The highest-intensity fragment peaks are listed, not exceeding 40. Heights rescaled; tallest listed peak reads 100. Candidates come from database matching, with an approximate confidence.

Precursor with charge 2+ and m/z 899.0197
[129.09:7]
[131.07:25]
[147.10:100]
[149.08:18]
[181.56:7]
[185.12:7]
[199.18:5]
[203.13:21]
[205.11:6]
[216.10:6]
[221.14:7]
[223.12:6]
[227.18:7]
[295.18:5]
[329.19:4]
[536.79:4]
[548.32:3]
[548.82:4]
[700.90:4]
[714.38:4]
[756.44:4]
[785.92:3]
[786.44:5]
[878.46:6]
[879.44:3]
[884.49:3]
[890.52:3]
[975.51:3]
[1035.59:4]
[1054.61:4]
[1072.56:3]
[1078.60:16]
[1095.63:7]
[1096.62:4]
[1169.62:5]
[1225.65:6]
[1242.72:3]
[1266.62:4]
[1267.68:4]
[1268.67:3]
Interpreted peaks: 756.44 = y6+, 1095.63 = y9+ +PLE, 548.32 = y9++, 1242.72 = y10+ +F, 785.92 = y13++ +SQL, 227.18 = b2+ +IL, 1078.60 = y9-NH3+, 1225.65 = y10-NH3+, 199.18 = a2+, 890.52 = prec-NH3++, 548.82 = y9++ M+1
Call: ILSQLFPLESIRQPR
How sure: 90%
Could also be: none
Formula: C82H137N23O22 | Error: -3.3 ppm | Protein: Opiorphin prepropeptide (OPRPN, Q99935) | Residues: 83-97 | Organism: Homo sapiens | Measured neutral mass: 1796.025 Da | Residues the ladder does not order: S3-L5, P7-E9, S10-R15

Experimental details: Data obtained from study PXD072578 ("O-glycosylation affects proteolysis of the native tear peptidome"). Sample from Homo sapiens. Sample conditions: material: tear fluid; extract: endogenous peptides (10 kDa filtrate). No protease digestion was performed before the peptides were measured. The peptide ions were fragmented by HCD; the mass spectrometer was Orbitrap Eclipse.